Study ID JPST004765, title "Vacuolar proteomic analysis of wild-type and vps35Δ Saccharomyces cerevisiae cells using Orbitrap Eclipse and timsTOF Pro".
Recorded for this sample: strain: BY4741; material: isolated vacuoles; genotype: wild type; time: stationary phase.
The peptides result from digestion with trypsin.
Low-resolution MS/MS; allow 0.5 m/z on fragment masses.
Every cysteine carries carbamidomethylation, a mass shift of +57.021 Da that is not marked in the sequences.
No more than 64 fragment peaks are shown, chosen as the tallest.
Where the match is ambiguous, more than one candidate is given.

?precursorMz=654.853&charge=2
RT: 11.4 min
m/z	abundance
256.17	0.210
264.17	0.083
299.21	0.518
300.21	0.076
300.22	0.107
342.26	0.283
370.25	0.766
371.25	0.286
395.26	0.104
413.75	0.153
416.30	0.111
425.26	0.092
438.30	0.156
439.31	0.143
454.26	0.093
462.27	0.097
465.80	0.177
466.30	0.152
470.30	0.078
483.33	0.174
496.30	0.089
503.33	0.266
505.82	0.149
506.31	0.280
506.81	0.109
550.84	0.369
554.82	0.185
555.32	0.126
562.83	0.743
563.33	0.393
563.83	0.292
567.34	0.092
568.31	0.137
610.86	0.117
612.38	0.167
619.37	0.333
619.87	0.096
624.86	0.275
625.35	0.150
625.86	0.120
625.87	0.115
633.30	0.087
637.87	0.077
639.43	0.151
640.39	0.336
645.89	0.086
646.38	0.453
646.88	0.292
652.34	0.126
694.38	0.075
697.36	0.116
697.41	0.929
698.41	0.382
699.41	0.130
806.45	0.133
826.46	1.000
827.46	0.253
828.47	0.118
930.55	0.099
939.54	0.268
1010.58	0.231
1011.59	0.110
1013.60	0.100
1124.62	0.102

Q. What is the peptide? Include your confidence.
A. ALNALEGHSQLR
Conf.: 99%

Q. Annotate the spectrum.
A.
mz,ion
299.21,b3
342.26,a4
370.25,b4
413.75,y7^2
416.30,y3
466.30,b5-NH3
470.30,y8^2
483.33,b5
503.33,y4
505.82,y9^2
562.83,y10^2
612.38,b6
619.37,y11^2
640.39,y5
645.89,parent-H2O^2
652.34,b7-NH3
697.41,y6
698.41,y6 iso1
806.45,b8
826.46,y7
827.46,y7 iso1
939.54,y8
1010.58,y9
1011.59,y9 iso1
1124.62,y10

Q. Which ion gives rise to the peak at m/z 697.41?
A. Assignment for m/z 697.41: y6, i.e. the last 6 residues (GHSQLR), charge 1+.

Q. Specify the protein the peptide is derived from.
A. Endoplasmic reticulum transmembrane helix translocase (SPF1, P39986), residues 769 to 780.